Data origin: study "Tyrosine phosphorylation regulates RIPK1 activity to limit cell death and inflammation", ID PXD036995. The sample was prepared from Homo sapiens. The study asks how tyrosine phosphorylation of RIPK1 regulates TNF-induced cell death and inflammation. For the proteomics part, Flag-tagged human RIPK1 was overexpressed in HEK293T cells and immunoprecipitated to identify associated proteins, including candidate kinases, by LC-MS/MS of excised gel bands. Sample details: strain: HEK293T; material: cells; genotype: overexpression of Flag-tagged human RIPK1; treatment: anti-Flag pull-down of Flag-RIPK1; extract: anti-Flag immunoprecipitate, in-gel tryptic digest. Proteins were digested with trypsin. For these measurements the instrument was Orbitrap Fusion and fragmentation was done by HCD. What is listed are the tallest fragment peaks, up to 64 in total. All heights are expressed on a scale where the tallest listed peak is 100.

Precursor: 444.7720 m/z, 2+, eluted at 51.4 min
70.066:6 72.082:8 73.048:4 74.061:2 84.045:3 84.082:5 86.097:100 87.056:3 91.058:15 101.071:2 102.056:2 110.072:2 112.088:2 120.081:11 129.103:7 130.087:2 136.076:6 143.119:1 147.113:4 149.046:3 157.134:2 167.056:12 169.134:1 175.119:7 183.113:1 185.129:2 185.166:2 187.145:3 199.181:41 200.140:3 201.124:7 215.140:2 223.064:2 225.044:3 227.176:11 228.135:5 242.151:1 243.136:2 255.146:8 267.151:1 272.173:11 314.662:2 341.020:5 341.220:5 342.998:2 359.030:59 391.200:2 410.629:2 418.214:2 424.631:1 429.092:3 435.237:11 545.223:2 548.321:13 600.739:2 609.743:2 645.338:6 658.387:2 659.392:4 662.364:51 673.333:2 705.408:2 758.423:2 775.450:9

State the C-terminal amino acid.
Arginine [R].

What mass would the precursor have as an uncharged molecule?
A neutral mass of 887.529 Da follows from (m/z − 1.00728) × 2.

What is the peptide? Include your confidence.
LLNLYPR
Confidence: 0.99

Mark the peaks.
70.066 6 imm. P
72.082 8 ?
73.048 4 ?
74.061 2 ?
84.045 3 ?
84.082 5 ?
86.097 100 imm. L/I
87.056 3 imm. N
91.058 15 ?
101.071 2 ?
102.056 2 ?
110.072 2 ?
112.088 2 imm. R-NH3
120.081 11 ?
129.103 7 ?
130.087 2 ?
136.076 6 imm. Y
143.119 1 ?
147.113 4 ?
149.046 3 ?
157.134 2 ?
167.056 12 ?
169.134 1 ?
175.119 7 y1
183.113 1 ?
185.129 2 ?
185.166 2 ?
187.145 3 ?
199.181 41 a2
200.140 3 internal LN-CO
201.124 7 ?
215.140 2 ?
223.064 2 ?
225.044 3 ?
227.176 11 b2
228.135 5 internal LN
242.151 1 ?
243.136 2 ?
255.146 8 y2-NH3
267.151 1 ?
272.173 11 y2
314.662 2 ?
341.020 5 ?
341.220 5 b3
342.998 2 ?
359.030 59 ?
391.200 2 internal NLY
410.629 2 ?
418.214 2 y3-NH3
424.631 1 ?
429.092 3 ?
435.237 11 y3
545.223 2 ?
548.321 13 y4
600.739 2 ?
609.743 2 ?
645.338 6 y5-NH3
658.387 2 ?
659.392 4 ?
662.364 51 y5
673.333 2 ?
705.408 2 ?
758.423 2 y6-NH3
775.450 9 y6

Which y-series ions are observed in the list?
y1, y2, y3, y4, y5 and y6.

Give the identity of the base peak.
Assignment for m/z 86.097: imm. L/I, i.e. the immonium ion of leucine or isoleucine.

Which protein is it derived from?
Dihydropyrimidinase-related protein 5 (DPYSL5, Q9BPU6), residues 384 to 390.

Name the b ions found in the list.
b2 and b3.